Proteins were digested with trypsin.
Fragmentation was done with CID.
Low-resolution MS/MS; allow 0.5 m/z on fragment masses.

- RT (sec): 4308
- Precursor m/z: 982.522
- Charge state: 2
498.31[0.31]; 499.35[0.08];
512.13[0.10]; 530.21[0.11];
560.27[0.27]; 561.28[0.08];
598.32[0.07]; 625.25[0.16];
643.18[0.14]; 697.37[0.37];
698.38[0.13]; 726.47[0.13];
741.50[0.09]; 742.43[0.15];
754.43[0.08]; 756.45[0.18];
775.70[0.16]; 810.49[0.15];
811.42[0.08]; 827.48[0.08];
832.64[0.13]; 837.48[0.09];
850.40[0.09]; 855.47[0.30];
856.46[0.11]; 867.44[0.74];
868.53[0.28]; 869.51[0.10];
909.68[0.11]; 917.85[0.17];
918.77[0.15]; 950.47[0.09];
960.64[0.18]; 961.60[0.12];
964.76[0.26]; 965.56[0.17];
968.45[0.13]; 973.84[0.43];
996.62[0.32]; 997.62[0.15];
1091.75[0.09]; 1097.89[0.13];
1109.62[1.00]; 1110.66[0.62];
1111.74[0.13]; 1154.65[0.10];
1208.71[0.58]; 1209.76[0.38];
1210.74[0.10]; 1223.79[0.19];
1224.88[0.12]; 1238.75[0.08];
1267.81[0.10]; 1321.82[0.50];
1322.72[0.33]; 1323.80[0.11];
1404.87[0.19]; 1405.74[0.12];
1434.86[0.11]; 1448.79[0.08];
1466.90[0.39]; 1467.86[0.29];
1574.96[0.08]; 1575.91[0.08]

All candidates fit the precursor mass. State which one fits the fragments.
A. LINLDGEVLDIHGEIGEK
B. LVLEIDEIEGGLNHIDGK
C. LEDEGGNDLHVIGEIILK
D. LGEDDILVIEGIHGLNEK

D

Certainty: 99%
Ion assignments: 530.21 -> b5, 560.27 -> y5, 561.28 -> y5 13C, 625.25 -> b6-H2O, 643.18 -> b6, 697.37 -> y6, 698.38 -> y6 13C, 756.45 -> b7, 775.70 -> y14^2, 810.49 -> y7, 811.42 -> y7 13C, 827.48 -> a8, 837.48 -> b8-H2O, 855.47 -> b8, 856.46 -> b8 13C, 867.44 -> y8, 868.53 -> y8 13C, 909.68 -> b17^2, 950.47 -> b9-H2O, 968.45 -> b9, 973.84 -> prec-H2O^2, 996.62 -> y9, 997.62 -> y9 13C, 1109.62 -> y10, 1110.66 -> y10 13C, 1154.65 -> b11, 1208.71 -> y11, 1209.76 -> y11 13C, 1267.81 -> b12, 1321.82 -> y12, 1322.72 -> y12 13C, 1404.87 -> b13, 1405.74 -> b13 13C, 1434.86 -> y13, 1574.96 -> b15, 1575.91 -> b15 13C